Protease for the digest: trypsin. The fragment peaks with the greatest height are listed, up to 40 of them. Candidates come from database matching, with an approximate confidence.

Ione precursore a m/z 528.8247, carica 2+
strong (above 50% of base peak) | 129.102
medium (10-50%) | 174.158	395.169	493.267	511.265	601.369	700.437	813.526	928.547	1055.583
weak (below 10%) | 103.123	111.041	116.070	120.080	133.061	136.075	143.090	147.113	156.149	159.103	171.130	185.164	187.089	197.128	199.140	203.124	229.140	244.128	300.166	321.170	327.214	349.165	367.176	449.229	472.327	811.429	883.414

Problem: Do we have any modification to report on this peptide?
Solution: None.

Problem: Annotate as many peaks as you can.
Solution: 472.327 y4; 601.369 y5 +E; 700.437 y6 +V; 813.526 y7 +I; 928.547 y8 +D; 244.128 b2 +KD

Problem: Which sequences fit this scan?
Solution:
- KDIVEALIR (prob. 0.99)